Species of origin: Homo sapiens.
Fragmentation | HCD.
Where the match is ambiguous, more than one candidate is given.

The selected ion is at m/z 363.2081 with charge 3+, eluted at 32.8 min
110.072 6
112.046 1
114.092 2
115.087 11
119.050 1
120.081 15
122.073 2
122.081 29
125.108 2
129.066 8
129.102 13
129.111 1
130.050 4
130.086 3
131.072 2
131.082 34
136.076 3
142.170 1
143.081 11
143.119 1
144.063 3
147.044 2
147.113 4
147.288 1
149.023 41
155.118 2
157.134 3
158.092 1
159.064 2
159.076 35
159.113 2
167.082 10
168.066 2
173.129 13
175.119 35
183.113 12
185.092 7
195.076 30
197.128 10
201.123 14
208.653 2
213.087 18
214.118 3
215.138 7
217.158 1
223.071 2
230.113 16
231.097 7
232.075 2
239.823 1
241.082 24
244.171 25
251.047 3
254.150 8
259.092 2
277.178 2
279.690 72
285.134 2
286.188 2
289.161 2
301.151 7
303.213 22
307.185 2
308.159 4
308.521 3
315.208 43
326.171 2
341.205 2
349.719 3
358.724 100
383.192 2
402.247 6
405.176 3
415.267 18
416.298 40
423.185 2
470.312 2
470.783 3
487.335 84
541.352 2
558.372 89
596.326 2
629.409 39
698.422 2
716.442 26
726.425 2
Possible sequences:
- EELSAAAIKR 99%
Mods: none
Formula: C46H82N14O16
Precursor error: -0.8 ppm
Bonds covered: 8 of 9
Protein match: Low density lipoprotein receptor adapter protein 1 (LDLRAP1, Q5SW96)
Location: 64-73
Taxon: Homo sapiens
Matched peaks: y7++ at 358.724, y5 at 558.372, y4 at 487.335, y5++ at 279.690, y6++ at 315.208, y3 at 416.298, y6 at 629.409, y1 at 175.119, int(SA) at 159.076, int(SA-CO) at 131.082, y7 at 716.442, y4++ at 244.171, b2-H2O at 241.082, y2 at 303.213, y8++ at 415.267, int(SAA) at 230.113, int(LS) at 201.123, int(LS-CO) at 173.129, int(LS-H2O) at 183.113, int(AA) at 143.081, int(AA-CO) at 115.087, int(SAAA) at 301.151, a2 at 231.097, y7-H2O++ at 349.719, y9-H2O++ at 470.783, int(AAA) at 214.118, y4-NH3 at 470.312, y2-NH3 at 286.188, b2 at 259.092, y8+++ at 277.178, y3++ at 208.653, y1-NH3 at 158.092